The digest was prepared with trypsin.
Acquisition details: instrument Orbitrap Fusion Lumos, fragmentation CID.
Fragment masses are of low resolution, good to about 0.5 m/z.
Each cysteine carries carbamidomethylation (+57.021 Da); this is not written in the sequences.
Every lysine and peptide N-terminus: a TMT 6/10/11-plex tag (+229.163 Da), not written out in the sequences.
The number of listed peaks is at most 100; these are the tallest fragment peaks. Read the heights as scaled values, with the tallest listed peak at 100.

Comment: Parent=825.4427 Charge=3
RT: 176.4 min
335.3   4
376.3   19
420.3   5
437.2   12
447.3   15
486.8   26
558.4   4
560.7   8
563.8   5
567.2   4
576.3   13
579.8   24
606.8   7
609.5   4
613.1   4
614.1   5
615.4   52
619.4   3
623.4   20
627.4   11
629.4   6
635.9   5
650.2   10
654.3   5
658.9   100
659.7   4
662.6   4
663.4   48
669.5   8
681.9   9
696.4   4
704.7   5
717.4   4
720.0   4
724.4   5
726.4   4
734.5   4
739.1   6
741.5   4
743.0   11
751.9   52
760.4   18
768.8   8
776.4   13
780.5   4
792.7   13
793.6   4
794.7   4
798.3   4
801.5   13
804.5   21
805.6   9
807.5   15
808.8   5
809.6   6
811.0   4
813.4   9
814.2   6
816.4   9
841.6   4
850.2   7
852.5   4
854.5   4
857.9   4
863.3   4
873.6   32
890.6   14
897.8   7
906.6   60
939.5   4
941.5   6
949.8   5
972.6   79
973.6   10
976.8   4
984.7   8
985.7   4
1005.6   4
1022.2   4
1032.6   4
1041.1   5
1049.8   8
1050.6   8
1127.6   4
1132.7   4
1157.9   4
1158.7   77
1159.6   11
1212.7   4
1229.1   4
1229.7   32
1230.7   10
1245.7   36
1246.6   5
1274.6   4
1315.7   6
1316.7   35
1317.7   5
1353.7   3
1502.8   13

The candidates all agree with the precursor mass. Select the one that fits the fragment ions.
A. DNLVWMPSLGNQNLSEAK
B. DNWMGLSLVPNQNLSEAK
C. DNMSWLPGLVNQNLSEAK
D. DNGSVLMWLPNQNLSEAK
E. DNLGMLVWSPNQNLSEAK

E

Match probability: 0.99
Peak assignments:
* 658.9 = y10^2
* 972.6 = b7
* 1158.7 = b8
* 906.6 = b14^2
* 615.4 = y9^2
* 751.9 = y11^2
* 663.4 = y4
* 1245.7 = b9
* 1316.7 = y10
* 1229.7 = y9
* 873.6 = b6
* 486.8 = b7^2
* 579.8 = b8^2
* 623.4 = b9^2
* 376.3 = y1
* 760.4 = b5
* 447.3 = y2
* 890.6 = y6
* 801.5 = y12^2
* 776.4 = y5
* 576.3 = y3
* 1502.8 = y11
* 743.0 = y11-H2O^2
* 1159.6 = b8+i
* 1230.7 = y9+i
* 973.6 = b7+i
* 629.4 = b4
* 1317.7 = y10+i
* 1246.6 = b9+i
* 1132.7 = y8
* 558.4 = y3-H2O